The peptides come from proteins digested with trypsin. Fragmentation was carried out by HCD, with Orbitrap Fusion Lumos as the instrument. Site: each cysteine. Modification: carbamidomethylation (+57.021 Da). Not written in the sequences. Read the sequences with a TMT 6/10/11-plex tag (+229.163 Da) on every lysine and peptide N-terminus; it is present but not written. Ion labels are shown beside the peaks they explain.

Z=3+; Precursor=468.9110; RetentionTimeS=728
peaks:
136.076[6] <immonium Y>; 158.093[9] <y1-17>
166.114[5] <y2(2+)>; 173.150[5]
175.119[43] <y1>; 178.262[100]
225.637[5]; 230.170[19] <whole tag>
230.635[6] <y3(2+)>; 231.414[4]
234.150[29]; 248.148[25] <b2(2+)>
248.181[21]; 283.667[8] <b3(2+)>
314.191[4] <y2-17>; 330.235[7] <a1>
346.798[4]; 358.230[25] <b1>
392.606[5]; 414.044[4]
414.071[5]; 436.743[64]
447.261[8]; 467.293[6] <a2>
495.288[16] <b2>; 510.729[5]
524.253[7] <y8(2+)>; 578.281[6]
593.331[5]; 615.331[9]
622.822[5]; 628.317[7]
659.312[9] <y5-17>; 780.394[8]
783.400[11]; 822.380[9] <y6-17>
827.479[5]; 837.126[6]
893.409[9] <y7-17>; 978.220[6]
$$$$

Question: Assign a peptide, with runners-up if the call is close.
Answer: {"QHAYSEERR": 0.99}

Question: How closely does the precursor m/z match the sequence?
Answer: By calculation the m/z is 468.9109, which means an error of +0.2 ppm.